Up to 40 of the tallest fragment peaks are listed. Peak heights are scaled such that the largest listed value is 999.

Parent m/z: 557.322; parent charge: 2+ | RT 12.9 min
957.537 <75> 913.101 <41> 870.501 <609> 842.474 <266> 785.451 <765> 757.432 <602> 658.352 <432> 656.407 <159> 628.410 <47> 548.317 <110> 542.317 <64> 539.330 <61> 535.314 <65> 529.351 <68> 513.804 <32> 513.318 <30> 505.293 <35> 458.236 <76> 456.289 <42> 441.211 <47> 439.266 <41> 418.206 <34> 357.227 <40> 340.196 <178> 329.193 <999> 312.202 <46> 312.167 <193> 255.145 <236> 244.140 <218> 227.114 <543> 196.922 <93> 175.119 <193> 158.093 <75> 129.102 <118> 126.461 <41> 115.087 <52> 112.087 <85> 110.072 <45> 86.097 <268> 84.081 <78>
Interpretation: SRIVTVEGPR - 99%
Monoisotopic mass: 1112.6302 Da
Share of listed intensity explained: 80%
From protein: Large ribosomal subunit protein uL6 alpha-beta domain-containing protein (SMACR_04274, A0A8S9A2S4)
Organism: Sordaria macrospora
Residues the ladder does not order: T5-V6
Peak identities: y1 at 175.12 | y3 at 329.19 | y4 at 458.24 | y6 at 658.35 | y8 at 870.50 | y9(2+) at 513.80 | b2 at 244.14 | b3 at 357.23 | b4 at 456.29 | b6 at 656.41 | b7 at 785.45 | b8 at 842.47 | y1-NH3 at 158.09 | y2-NH3 at 255.15 | y3-NH3 at 312.17 | y4-NH3 at 441.21 | y9-NH3(2+) at 505.29 | b2-NH3 at 227.11 | b3-NH3 at 340.20 | b4-NH3 at 439.27 | b5-H2O at 539.33 | a6 at 628.41 | precursor-H2O(2+) at 548.32 | immonium L/I at 86.10 | immonium R-NH3 at 112.09

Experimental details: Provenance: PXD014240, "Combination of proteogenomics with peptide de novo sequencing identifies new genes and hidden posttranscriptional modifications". Species of origin: Sordaria macrospora. Recorded for this sample: strain: R19027 (wild type); genotype: wild type; genome: PRJNA391581; material: mycelium; time: 7 days; medium: BMM liquid medium; method: trypsin digestion, pH 8. Proteolysis was carried out with trypsin.